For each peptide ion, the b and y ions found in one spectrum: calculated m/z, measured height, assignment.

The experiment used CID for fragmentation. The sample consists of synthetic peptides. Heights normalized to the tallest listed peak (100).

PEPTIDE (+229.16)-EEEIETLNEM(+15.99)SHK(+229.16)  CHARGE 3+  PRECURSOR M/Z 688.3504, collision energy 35
mass=257.171, height=1 (y2(2+)); mass=374.205, height=1 (y4(2+)); mass=376.276, height=6 (y1);
mass=488.255, height=1 (b2); mass=495.747, height=3 (y6(2+)); mass=513.335, height=5 (y2);
mass=600.367, height=6 (y3); mass=602.813, height=2 (y8(2+)); mass=617.298, height=2 (b3);
mass=667.335, height=100 (y9(2+)); mass=730.382, height=3 (b4); mass=747.402, height=2 (y4);
mass=844.388, height=2 (b12(2+)); mass=852.919, height=2 (y12(2+)); mass=859.425, height=5 (b5);
mass=876.445, height=2 (y5); mass=960.472, height=4 (b6); mass=990.488, height=1 (y6);
mass=1073.556, height=2 (b7); mass=1187.599, height=1 (b8); mass=1316.642, height=1 (b9)

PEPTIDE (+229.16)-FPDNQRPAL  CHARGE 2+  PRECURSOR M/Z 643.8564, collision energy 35
mass=300.192, height=7 (y3); mass=349.701, height=16 (y6(2+)); mass=377.239, height=43 (b1);
mass=456.293, height=4 (y4); mass=474.291, height=2 (b2); mass=494.264, height=61 (b6(2+));
mass=542.790, height=7 (b7(2+)); mass=578.309, height=17 (b8(2+)); mass=584.352, height=3 (y5);
mass=589.318, height=100 (b3); mass=698.394, height=90 (y6); mass=703.361, height=5 (b4);
mass=813.421, height=3 (y7); mass=831.420, height=6 (b5); mass=910.474, height=73 (y8);
mass=987.521, height=3 (b6)

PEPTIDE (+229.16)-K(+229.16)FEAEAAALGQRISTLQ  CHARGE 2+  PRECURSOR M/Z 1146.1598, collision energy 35
mass=508.298, height=2 (y9(2+)); mass=543.817, height=2 (y10(2+)); mass=587.428, height=47 (b1);
mass=614.854, height=1 (y12(2+)); mass=638.869, height=29 (b8(2+)); mass=695.411, height=12 (b9(2+));
mass=714.894, height=2 (y14(2+)); mass=717.425, height=12 (y6); mass=723.922, height=10 (b10(2+));
mass=734.497, height=20 (b2); mass=779.415, height=2 (y15(2+)); mass=787.951, height=11 (b11(2+));
mass=845.484, height=14 (y7); mass=852.949, height=3 (y16(2+)); mass=863.539, height=66 (b3);
mass=866.001, height=50 (b12(2+)); mass=902.505, height=39 (y8); mass=922.543, height=17 (b13(2+));
mass=934.576, height=28 (b4); mass=966.059, height=16 (b14(2+)); mass=1015.589, height=31 (y9);
mass=1016.583, height=62 (b15(2+)); mass=1063.619, height=100 (b5); mass=1073.125, height=94 (b16(2+));
mass=1086.627, height=29 (y10); mass=1134.656, height=10 (b6); mass=1157.664, height=17 (y11);
mass=1205.693, height=44 (b7); mass=1228.701, height=70 (y12); mass=1276.730, height=52 (b8);
mass=1357.743, height=17 (y13); mass=1389.814, height=34 (b9); mass=1428.781, height=61 (y14);
mass=1446.836, height=10 (b10); mass=1557.823, height=18 (y15); mass=1574.894, height=8 (b11);
mass=1704.891, height=43 (y16); mass=1730.995, height=2 (b12); mass=1844.079, height=1 (b13)

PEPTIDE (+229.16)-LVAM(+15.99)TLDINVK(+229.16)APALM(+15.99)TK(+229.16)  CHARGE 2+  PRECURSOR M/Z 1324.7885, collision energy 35
mass=376.276, height=2 (y1); mass=442.323, height=10 (b2); mass=477.323, height=17 (y2);
mass=513.360, height=10 (b3); mass=624.359, height=10 (y3); mass=737.443, height=7 (y4);
mass=761.443, height=17 (b5); mass=773.973, height=5 (y10(2+)); mass=808.480, height=5 (y5);
mass=830.515, height=45 (y11(2+)); mass=872.526, height=7 (b12(2+)); mass=874.527, height=12 (b6);
mass=888.029, height=5 (y12(2+)); mass=905.533, height=81 (y6); mass=921.052, height=5 (b13(2+));
mass=956.571, height=7 (b14(2+)); mass=976.570, height=50 (y7); mass=989.554, height=88 (b7);
mass=995.095, height=5 (y14(2+)); mass=1013.113, height=12 (b15(2+)); mass=1068.612, height=10 (y15(2+));
mass=1086.630, height=10 (b16(2+)); mass=1102.638, height=38 (b8); mass=1104.131, height=12 (y16(2+));
mass=1137.154, height=12 (b17(2+)); mass=1153.665, height=21 (y17(2+)); mass=1216.681, height=45 (b9);
mass=1315.749, height=21 (b10); mass=1333.828, height=48 (y8); mass=1432.896, height=26 (y9);
mass=1546.939, height=64 (y10); mass=1660.023, height=83 (y11); mass=1673.007, height=76 (b11);
mass=1744.044, height=100 (b12); mass=1775.050, height=17 (y12); mass=1888.134, height=10 (y13);
mass=1912.134, height=7 (b14); mass=1989.182, height=5 (y14)

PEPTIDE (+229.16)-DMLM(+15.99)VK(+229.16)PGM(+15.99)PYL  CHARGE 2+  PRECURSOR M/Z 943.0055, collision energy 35
mass=295.165, height=2 (y2); mass=345.197, height=41 (b1); mass=392.218, height=12 (y3);
mass=476.238, height=10 (b2); mass=525.796, height=2 (y7(2+)); mass=539.253, height=2 (y4);
mass=575.331, height=3 (y8(2+)); mass=589.322, height=23 (b3); mass=596.275, height=3 (y5);
mass=596.845, height=17 (b6(2+)); mass=645.372, height=6 (b7(2+)); mass=673.882, height=21 (b8(2+));
mass=693.328, height=48 (y6); mass=705.390, height=4 (y10(2+)); mass=736.357, height=25 (b4);
mass=747.400, height=50 (b9(2+)); mass=770.911, height=7 (y11(2+)); mass=795.927, height=14 (b10(2+));
mass=835.426, height=47 (b5); mass=877.458, height=100 (b11(2+)); mass=1050.586, height=26 (y7);
mass=1149.654, height=10 (y8); mass=1192.683, height=81 (b6); mass=1289.736, height=3 (b7);
mass=1296.689, height=7 (y9); mass=1346.758, height=6 (b8); mass=1409.773, height=2 (y10);
mass=1493.793, height=6 (b9); mass=1540.814, height=12 (y11); mass=1590.846, height=1 (b10)

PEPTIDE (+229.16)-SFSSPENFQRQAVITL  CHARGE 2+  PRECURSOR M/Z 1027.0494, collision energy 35
mass=317.202, height=1 (b1); mass=464.271, height=4 (b2); mass=551.303, height=8 (b3);
mass=638.335, height=12 (b4); mass=659.859, height=2 (y11(2+)); mass=705.354, height=9 (b10(2+));
mass=708.386, height=2 (y12(2+)); mass=751.902, height=2 (y13(2+)); mass=769.383, height=8 (b11(2+));
mass=795.418, height=1 (y14(2+)); mass=800.499, height=7 (y7); mass=804.902, height=37 (b12(2+));
mass=854.436, height=92 (b13(2+)); mass=864.430, height=16 (b6); mass=868.952, height=6 (y15(2+));
mass=910.978, height=100 (b14(2+)); mass=928.557, height=7 (y8); mass=961.502, height=47 (b15(2+));
mass=978.473, height=14 (b7); mass=1075.626, height=4 (y9); mass=1125.541, height=6 (b8);
mass=1189.669, height=13 (y10); mass=1253.600, height=6 (b9); mass=1409.701, height=2 (b10);
mass=1415.764, height=18 (y12); mass=1502.796, height=6 (y13); mass=1537.760, height=1 (b11);
mass=1589.828, height=9 (y14); mass=1608.797, height=3 (b12); mass=1707.865, height=3 (b13);
mass=1736.897, height=3 (y15)

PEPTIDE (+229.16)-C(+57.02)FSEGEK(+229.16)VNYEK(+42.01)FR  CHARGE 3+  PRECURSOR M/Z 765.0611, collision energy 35
mass=322.187, height=4 (y2); mass=390.201, height=18 (b1); mass=449.725, height=2 (y6(2+));
mass=492.293, height=26 (y3); mass=537.269, height=13 (b2); mass=621.336, height=15 (y4);
mass=624.301, height=9 (b3); mass=648.837, height=55 (b7(2+)); mass=677.888, height=70 (y8(2+));
mass=698.371, height=46 (b8(2+)); mass=742.409, height=11 (y9(2+)); mass=753.344, height=30 (b4);
mass=755.392, height=31 (b9(2+)); mass=770.920, height=16 (y10(2+)); mass=784.399, height=18 (y5);
mass=810.365, height=5 (b5); mass=835.441, height=14 (y11(2+)); mass=836.924, height=40 (b10(2+));
mass=878.957, height=37 (y12(2+)); mass=898.442, height=40 (y6); mass=901.445, height=100 (b11(2+));
mass=939.408, height=25 (b6); mass=952.491, height=60 (y13(2+)); mass=986.498, height=59 (b12(2+));
mass=997.510, height=14 (y7); mass=1060.032, height=42 (b13(2+)); mass=1296.666, height=2 (b7);
mass=1354.768, height=6 (y8); mass=1395.734, height=1 (b8); mass=1483.811, height=1 (y9)

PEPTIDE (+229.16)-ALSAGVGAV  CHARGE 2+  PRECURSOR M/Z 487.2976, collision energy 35
mass=189.123, height=9 (y2); mass=246.145, height=36 (y3); mass=402.235, height=18 (y5);
mass=414.291, height=27 (b2); mass=473.272, height=36 (y6); mass=572.361, height=18 (b4);
mass=629.382, height=9 (b5); mass=728.450, height=100 (b6); mass=785.472, height=27 (b7);
mass=856.509, height=9 (b8)

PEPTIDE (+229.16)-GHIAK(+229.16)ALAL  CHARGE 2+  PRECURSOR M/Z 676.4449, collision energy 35
mass=287.192, height=3 (b1); mass=424.251, height=10 (b2); mass=483.318, height=24 (b5(2+));
mass=518.837, height=50 (b6(2+)); mass=533.353, height=3 (y8(2+)); mass=537.335, height=10 (b3);
mass=575.379, height=63 (b7(2+)); mass=608.372, height=5 (b4); mass=610.898, height=100 (b8(2+));
mass=744.518, height=6 (y5); mass=815.555, height=15 (y6); mass=928.639, height=7 (y7);
mass=1065.698, height=4 (y8)

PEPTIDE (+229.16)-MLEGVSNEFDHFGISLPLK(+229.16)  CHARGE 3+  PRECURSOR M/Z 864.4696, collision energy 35
mass=361.211, height=2 (b1); mass=376.276, height=19 (y1); mass=474.295, height=3 (b2);
mass=489.360, height=4 (y2); mass=586.413, height=100 (y3); mass=603.337, height=7 (b3);
mass=620.884, height=11 (y9(2+)); mass=660.359, height=2 (b4); mass=699.497, height=21 (y4);
mass=744.853, height=82 (b11(2+)); mass=751.932, height=5 (y11(2+)); mass=759.427, height=8 (b5);
mass=786.529, height=48 (y5); mass=816.453, height=6 (y12(2+)); mass=818.387, height=28 (b12(2+));
mass=846.459, height=42 (b6); mass=899.613, height=10 (y6); mass=903.440, height=59 (b14(2+));
mass=916.991, height=2 (y14(2+)); mass=946.956, height=20 (b15(2+)); mass=956.634, height=46 (y7);
mass=960.502, height=2 (b7); mass=966.525, height=1 (y15(2+)); mass=995.036, height=12 (y16(2+));
mass=1003.498, height=25 (b16(2+)); mass=1052.025, height=2 (b17(2+)); mass=1089.545, height=7 (b8);
mass=1103.703, height=17 (y8); mass=1108.567, height=4 (b18(2+)); mass=1116.099, height=1 (y18(2+));
mass=1236.613, height=6 (b9); mass=1240.761, height=2 (y9); mass=1351.640, height=22 (b10);
mass=1355.788, height=1 (y10); mass=1488.699, height=3 (b11)

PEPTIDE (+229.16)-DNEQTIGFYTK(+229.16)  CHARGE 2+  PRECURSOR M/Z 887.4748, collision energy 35
mass=345.197, height=65 (b1); mass=376.276, height=39 (y1); mass=459.240, height=20 (b2);
mass=477.323, height=24 (y2); mass=529.808, height=8 (y7(2+)); mass=588.283, height=31 (b3);
mass=593.837, height=6 (y8(2+)); mass=640.387, height=35 (y3); mass=658.358, height=22 (y9(2+));
mass=715.380, height=20 (y10(2+)); mass=716.341, height=12 (b4); mass=787.455, height=43 (y4);
mass=817.389, height=37 (b5); mass=844.477, height=100 (y5); mass=930.473, height=35 (b6);
mass=957.561, height=24 (y6); mass=987.494, height=20 (b7); mass=1058.608, height=25 (y7);
mass=1134.563, height=16 (b8); mass=1186.667, height=12 (y8); mass=1297.626, height=12 (b9);
mass=1315.710, height=10 (y9); mass=1398.674, height=14 (b10); mass=1429.752, height=71 (y10)

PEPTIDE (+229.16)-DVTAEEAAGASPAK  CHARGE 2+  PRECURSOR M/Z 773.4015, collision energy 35
mass=301.169, height=6 (y7(2+)); mass=315.203, height=74 (y3); mass=345.197, height=35 (b1);
mass=401.209, height=3 (y9(2+)); mass=402.235, height=31 (y4); mass=444.266, height=21 (b2);
mass=465.730, height=3 (y10(2+)); mass=473.272, height=60 (y5); mass=501.249, height=6 (y11(2+));
mass=530.293, height=32 (y6); mass=545.313, height=26 (b3); mass=601.330, height=34 (y7);
mass=616.350, height=58 (b4); mass=672.367, height=47 (y8); mass=745.393, height=89 (b5);
mass=801.410, height=21 (y9); mass=874.436, height=77 (b6); mass=930.453, height=18 (y10);
mass=945.473, height=81 (b7); mass=1001.490, height=29 (y11); mass=1016.510, height=73 (b8);
mass=1073.531, height=63 (b9); mass=1102.537, height=27 (y12); mass=1144.568, height=90 (b10);
mass=1201.606, height=24 (y13); mass=1231.600, height=100 (b11); mass=1399.690, height=13 (b13)